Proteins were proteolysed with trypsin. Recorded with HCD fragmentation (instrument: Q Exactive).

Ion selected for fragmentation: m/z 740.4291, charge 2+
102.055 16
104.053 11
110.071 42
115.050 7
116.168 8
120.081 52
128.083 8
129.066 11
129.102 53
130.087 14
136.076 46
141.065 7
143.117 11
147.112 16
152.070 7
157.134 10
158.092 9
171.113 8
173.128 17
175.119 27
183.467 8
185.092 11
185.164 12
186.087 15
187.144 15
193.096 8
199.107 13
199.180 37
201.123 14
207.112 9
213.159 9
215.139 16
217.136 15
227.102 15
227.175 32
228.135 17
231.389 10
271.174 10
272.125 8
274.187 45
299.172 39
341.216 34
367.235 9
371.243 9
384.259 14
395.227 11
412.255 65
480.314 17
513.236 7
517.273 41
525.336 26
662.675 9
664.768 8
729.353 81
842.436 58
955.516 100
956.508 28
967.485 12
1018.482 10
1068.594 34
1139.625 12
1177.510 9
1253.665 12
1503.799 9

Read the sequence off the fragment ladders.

The precursor at m/z 740.4291 with charge 2+ has a neutral mass of 1478.844 Da.

y series, C-terminal residue first, counted from water plus a proton (19.018):
y1 175.119: +156.101 = R
y2 274.187: +99.068 = V
y? 517.273: +243.086 = a gap consistent with D + Q, or E + N, or G + W
y? 729.353: +212.080 = a gap consistent with D + P
y? 842.436: +113.083 = L/I
y? 955.516: +113.080 = L/I
y? 1068.594: +113.078 = L/I
y? 1139.625: +71.031 = A
y? 1253.665: +114.040 = N
Interval from the last y ion to the full peptide (MH+): 226.19 = tentatively L/I + L/I

Reading the b ions from the N-terminus, with a proton (1.007) as the start:
b2 227.175: +226.168 = tentatively L/I + L/I
b3 341.216: +114.041 = N
b4 412.255: +71.039 = A
b5 525.336: +113.081 = L/I

Combined: <gap 226.168>NALLL<gap 212.080><gap 243.086>VR. These steps give only the mass of each gap. Read L as L or I.

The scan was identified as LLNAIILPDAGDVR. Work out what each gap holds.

- LL: calculated 226.168, observed 226.168
- PD: calculated 212.080, observed 212.080
- AGD: calculated 243.086, observed 243.086
Peptide mass: 1478.846 Da (calculated).

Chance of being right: 99%
Fragment matches: 175.119 -> y1 | 274.187 -> y2 | 517.273 -> y5 | 729.353 -> y7 | 842.436 -> y8 | 955.516 -> y9 | 1068.594 -> y10 | 1139.625 -> y11 | 1253.665 -> y12 | 227.175 -> b2 | 341.216 -> b3 | 412.255 -> b4 | 525.336 -> b5 | 158.092 -> y1-NH3 | 395.227 -> b4-NH3 | 199.180 -> a2 | 384.259 -> a4 | 129.066 -> internal-AG | 186.087 -> internal-NA | 228.135 -> internal-LN | 272.125 -> internal-GDV | 299.172 -> internal-LNA